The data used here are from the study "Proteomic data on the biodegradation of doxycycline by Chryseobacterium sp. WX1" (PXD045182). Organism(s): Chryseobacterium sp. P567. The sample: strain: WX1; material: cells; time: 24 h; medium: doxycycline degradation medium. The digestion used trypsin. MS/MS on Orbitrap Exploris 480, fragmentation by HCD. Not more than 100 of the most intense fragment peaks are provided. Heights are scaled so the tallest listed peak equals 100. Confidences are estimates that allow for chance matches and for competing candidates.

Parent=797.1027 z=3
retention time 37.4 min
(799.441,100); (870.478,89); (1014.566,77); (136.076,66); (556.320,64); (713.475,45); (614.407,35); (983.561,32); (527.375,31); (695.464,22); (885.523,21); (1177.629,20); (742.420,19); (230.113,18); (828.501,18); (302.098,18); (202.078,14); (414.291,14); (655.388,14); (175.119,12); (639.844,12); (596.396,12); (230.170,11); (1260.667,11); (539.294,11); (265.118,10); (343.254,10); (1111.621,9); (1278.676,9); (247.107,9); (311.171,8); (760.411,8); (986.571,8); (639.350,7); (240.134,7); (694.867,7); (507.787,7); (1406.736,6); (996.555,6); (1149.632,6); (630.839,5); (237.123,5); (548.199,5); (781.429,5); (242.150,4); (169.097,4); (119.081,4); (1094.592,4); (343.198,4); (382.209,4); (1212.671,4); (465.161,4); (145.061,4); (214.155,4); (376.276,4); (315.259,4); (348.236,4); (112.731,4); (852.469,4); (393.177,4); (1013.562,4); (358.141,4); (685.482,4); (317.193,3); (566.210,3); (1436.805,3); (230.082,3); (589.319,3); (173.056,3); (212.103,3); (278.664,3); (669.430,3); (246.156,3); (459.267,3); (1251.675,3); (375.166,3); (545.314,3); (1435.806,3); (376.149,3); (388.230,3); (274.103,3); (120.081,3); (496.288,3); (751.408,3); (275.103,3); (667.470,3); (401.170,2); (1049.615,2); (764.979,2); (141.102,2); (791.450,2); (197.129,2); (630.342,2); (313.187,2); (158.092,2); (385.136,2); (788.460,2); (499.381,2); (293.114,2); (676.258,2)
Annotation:
* 175.119 = y1
* 246.156 = y2
* 317.193 = y3
* 388.230 = y4
* 459.267 = y5
* 556.320 = y6
* 278.664 = y6++
* 655.388 = y7
* 742.420 = y8
* 799.441 = y9
* 870.478 = y10
* 983.561 = y11
* 1111.621 = y12
* 1212.671 = y13
* 343.254 = b1
* 414.291 = b2
* 527.375 = b3
* 614.407 = b4
* 713.475 = b5
* 828.501 = b6
* 885.523 = b7
* 1014.566 = b8
* 1177.629 = b9
* 1278.676 = b10
* 1406.736 = b11
* 158.092 = y1-NH3
* 539.294 = y6-NH3
* 781.429 = y9-H2O
* 852.469 = y10-H2O
* 1094.592 = y12-NH3
* 596.396 = b4-H2O
* 695.464 = b5-H2O
* 996.555 = b8-H2O
* 1260.667 = b10-H2O
* 315.259 = a1
* 499.381 = a3
* 685.482 = a5
* 986.571 = a8
* 1149.632 = a9
* 141.102 = int PA-CO
* 145.061 = int GS
* 169.097 = int PA
* 173.056 = int N(+0.98)G
* 197.129 = int VP
* 212.103 = int TQ-H2O
* 214.155 = int QL-CO
* 230.113 = int TQ
* 237.123 = int YT-CO
* 240.134 = int PAA
* 242.150 = int QL
* 247.107 = int YT-H2O
* 265.118 = int YT
* 275.103 = int EY-H2O
* 293.114 = int EY
* 302.098 = int N(+0.98)GE
* 311.171 = int PAAA
* 313.187 = int QLA
* 343.198 = int TQL
* 375.166 = int YTQ-H2O
* 382.209 = int PAAAA
* 393.177 = int YTQ
* 401.170 = int VN(+0.98)GE
* 465.161 = int N(+0.98)GEY
* 136.076 = imm Y
* 230.170 = intact tag
Possible sequences:
- (+229.16)-IAISVN(+0.98)GEYTQLAGSVPAAAAR: 99%
Elemental formula: C102[13C]4H174N27[15N]O34
Error: +0.5 ppm
Bonds covered: 21 of 21
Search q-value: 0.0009
Protein: T9SS type A sorting domain-containing protein (EU348_15750, A0A411DQD8)
Location: 205-226
Measured neutral mass: 2388.286 Da
Order not shown by the fragments: none